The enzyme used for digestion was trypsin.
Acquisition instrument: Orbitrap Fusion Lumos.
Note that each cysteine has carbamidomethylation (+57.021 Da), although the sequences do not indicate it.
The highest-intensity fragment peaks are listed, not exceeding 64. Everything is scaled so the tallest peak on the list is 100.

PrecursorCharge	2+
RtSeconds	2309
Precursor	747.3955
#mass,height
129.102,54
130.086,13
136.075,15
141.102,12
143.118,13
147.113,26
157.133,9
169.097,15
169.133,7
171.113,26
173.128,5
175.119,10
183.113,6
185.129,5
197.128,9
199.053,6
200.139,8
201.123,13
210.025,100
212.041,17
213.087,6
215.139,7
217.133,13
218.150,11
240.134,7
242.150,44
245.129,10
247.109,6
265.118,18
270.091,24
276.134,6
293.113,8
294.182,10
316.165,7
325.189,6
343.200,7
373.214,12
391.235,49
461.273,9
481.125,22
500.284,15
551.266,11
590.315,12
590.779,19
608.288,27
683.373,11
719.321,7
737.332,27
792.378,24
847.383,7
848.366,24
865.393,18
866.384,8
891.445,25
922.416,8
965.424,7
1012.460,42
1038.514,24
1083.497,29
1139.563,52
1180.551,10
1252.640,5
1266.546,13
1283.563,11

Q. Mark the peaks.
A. [(129.10, "y_1-H2O+"), (1139.56, "y_10+"), (242.15, "b_3+"), (147.11, "y_1+"), (171.11, "b_2+"), (891.45, "y_8+"), (1038.51, "y_9+"), (792.38, "y_7+"), (143.12, "a_2+"), (130.09, "y_1-NH3+"), (201.12, "y_2-NH3+"), (590.32, "y_5+"), (218.15, "y_2+"), (461.27, "y_4+"), (200.14, "y_2-H2O+"), (1252.64, "y_11+")]

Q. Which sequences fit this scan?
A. GLAITFVSDEKDAK
Est. probability: 0.99
Lower-ranked matches: none found

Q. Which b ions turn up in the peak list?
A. b2 and b3.

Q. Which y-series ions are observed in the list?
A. y1, y2, y4, y5, y7, y8, y9, y10 and y11.